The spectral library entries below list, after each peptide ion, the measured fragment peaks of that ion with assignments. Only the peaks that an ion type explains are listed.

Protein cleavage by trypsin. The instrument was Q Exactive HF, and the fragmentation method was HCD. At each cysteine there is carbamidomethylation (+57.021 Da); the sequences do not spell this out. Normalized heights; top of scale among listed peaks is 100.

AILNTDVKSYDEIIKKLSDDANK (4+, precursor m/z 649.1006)
#1 (185.129 100) b2
#2 (244.131 7) y2-NH3
#3 (261.157 34) y2
#4 (331.127 20) int. NTD
#5 (332.195 43) y3
#6 (430.191 9) y4-NH3
#7 (444.211 20) int. LNTD
#8 (447.225 28) y4
#9 (495.175 9) int. SYDE
#10 (509.782 18) y9++
#11 (687.384 7) y12++
#12 (728.048 9) y19+++
#13 (762.367 66) y7
#14 (766.065 20) y20+++
#15 (803.760 25) y21+++
#16 (869.956 45) y15++
#17 (873.443 9) y8-NH3
#18 (890.462 83) y8
#19 (934.006 32) y16++
#20 (983.535 7) y17++
#21 (1018.549 54) y9
#22 (1041.047 8) y18++
#23 (1091.576 15) y19++
#24 (1131.639 21) y10
Certainty: 99%

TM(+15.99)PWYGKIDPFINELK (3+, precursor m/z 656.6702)
#1 (136.076 7) imm Y
#2 (147.113 8) y1
#3 (159.092 8) imm W
#4 (185.093 8) b2-CH4SO
#5 (249.091 52) b2
#6 (260.198 22) y2
#7 (349.189 14) int. YGK
#8 (430.752 4) y7++
#9 (447.202 6) int. PWY
#10 (462.272 5) int. YGKI
#11 (503.283 23) y4
#12 (601.299 13) int. PFINE
#13 (616.368 14) y5
#14 (632.323 7) int. PWYGK
#15 (745.406 5) int. PWYGKI
#16 (860.486 100) y7
#17 (975.517 25) y8
#18 (1088.600 19) y9
#19 (1273.709 14) y11
#20 (1274.705 15) y11 isotope
#21 (1436.776 14) y12
Certainty: 99%